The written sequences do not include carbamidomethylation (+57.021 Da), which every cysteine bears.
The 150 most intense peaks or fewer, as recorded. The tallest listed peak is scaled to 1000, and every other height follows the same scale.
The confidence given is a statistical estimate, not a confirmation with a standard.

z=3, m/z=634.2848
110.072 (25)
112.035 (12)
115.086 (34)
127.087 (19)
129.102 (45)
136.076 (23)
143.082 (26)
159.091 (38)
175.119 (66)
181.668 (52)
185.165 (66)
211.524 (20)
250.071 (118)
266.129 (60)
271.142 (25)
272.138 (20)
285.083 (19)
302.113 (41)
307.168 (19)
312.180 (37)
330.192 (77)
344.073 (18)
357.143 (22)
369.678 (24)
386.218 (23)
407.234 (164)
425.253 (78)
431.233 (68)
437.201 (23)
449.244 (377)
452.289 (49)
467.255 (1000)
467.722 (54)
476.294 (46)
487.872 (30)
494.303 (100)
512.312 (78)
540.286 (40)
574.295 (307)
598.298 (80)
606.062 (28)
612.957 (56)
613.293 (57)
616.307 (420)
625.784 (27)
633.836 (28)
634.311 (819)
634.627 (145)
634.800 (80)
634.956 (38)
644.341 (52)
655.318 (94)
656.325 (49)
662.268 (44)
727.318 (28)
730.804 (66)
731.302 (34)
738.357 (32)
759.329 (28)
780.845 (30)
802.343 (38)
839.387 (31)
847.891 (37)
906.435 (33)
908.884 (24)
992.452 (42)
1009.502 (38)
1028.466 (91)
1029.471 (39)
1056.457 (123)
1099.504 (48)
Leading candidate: AAQIREEDDAM(+15.99)DDLHR
Estimated probability: 90%
Mods: oxidation on M11; Molecular formula: C75H121N25O31S; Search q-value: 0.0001; Source protein: Phosphate-specific transport system accessory protein PhoU homolog 2 (phoU2, P9WI95); Observed mass: 1899.833 Da
Fragment assignments:
m/z 175.119: y1 +R
m/z 312.180: y2 +H
m/z 540.286: y4 +DL
m/z 655.318: y5 +D
m/z 802.343: y6 +M(+15.99)
m/z 437.201: y7^2 +A
m/z 759.329: y12^2
m/z 143.082: b2 +AA
m/z 271.142: b3 +Q
m/z 1028.466: b9
m/z 1099.504: b10 +A
m/z 738.357: y6-64
m/z 727.318: y12-64^2
m/z 115.086: a2
m/z 612.957: parent-64^3
m/z 110.072: imm. H
m/z 613.293: parent-64^3 13C
m/z 656.325: y5 13C
m/z 1029.471: b9 13C

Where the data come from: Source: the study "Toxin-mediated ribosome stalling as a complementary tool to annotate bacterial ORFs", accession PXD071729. Biological source: Mycobacterium tuberculosis H37Rv. The digesting enzyme was trypsin. Data were collected on Orbitrap Eclipse.